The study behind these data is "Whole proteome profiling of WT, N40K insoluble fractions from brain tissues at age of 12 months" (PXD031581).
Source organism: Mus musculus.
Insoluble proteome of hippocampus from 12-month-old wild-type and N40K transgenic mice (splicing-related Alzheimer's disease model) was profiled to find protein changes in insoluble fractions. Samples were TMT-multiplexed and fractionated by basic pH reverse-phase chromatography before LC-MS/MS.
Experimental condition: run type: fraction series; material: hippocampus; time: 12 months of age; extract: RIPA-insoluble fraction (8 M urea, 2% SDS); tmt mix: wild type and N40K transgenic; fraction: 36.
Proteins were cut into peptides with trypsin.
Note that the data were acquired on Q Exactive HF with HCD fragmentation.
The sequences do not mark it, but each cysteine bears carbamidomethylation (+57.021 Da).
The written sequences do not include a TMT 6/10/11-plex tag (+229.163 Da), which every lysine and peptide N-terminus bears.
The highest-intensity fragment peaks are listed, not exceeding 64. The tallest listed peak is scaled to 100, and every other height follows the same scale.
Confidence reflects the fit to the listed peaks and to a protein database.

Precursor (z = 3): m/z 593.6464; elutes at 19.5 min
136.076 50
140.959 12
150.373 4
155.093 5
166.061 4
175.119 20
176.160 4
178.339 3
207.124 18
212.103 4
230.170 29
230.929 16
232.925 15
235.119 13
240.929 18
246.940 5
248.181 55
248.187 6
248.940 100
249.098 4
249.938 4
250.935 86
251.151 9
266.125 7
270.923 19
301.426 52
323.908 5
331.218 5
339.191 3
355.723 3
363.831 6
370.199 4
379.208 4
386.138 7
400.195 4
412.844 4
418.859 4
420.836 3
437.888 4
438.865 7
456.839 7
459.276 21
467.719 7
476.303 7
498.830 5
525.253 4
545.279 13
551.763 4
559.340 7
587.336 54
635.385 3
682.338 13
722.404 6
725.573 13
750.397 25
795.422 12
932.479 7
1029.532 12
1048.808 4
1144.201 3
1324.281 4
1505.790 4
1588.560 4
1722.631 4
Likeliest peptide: TQQYPHLHQQNR, very high, 99%
Precursor error: -0.1 ppm
Explained intensity: 32%
Protein: Protein TANC2 (Tanc2, A2A690)
Taxon: Mus musculus
Measured neutral mass: 1777.917 Da
Residues the ladder does not order: Q9-N11
Peaks accounted for: imm. Y 136.076, y(1) 175.119, tag ion 230.170, b(1) 331.218, int. LHQ 379.208, y(3)-NH3 400.195, b(2) 459.276, y(4) 545.279, a(3) 559.340, b(3) 587.336, y(5) 682.338, a(4) 722.404, b(4) 750.397, y(6) 795.422, y(7) 932.479, y(8) 1029.532